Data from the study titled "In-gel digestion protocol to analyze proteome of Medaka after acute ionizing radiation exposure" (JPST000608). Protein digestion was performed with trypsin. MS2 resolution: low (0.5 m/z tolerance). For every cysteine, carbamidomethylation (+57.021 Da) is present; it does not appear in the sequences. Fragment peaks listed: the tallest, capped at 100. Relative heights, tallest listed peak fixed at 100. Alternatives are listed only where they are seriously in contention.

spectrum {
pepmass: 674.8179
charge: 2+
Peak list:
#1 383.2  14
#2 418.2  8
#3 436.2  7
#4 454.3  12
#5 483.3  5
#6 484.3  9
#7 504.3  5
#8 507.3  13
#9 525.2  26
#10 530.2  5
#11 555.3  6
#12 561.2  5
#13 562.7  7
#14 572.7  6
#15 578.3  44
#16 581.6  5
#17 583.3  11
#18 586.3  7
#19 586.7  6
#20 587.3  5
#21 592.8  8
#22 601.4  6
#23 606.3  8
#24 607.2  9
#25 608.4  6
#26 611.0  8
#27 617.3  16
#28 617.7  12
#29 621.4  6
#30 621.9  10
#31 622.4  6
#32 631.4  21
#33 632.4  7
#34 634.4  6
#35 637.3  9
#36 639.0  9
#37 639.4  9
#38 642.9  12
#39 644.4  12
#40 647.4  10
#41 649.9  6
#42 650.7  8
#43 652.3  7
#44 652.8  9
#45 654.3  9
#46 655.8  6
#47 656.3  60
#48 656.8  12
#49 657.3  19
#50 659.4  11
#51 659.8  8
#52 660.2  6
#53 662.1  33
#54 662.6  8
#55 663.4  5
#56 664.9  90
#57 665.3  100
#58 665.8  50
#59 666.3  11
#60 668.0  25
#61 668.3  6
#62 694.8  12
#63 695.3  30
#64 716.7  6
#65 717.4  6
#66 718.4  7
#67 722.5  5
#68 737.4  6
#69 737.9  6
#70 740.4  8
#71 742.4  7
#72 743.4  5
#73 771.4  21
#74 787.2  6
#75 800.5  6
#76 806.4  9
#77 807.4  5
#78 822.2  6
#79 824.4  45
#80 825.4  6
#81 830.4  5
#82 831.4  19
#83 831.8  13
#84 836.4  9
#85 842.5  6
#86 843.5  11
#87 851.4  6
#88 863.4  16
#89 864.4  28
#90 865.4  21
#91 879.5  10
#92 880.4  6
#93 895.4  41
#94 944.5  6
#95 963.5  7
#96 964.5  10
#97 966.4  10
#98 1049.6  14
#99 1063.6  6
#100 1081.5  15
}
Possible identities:
1. GPIDAAFVCQDR 0.99
Modified residues: only the fixed ones
Molecular formula: C57H89N17O19S
Calculated mass: 1347.6241 Da
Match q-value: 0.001
Stretches of unproven order: G1-I3, F7-V8, Q10-R12
Fragment ions: 383.2 is b4, 418.2 is y3, 436.2 is b5-H2O, 454.3 is b5, 507.3 is b6-H2O, 525.2 is b6, 561.2 is y4-NH3, 578.3 is y4, 644.4 is a7, 654.3 is b7-H2O, 771.4 is b8, 824.4 is y6, 825.4 is y6 M+1, 895.4 is y7, 966.4 is y8, 1063.6 is y9-H2O, 1081.5 is y9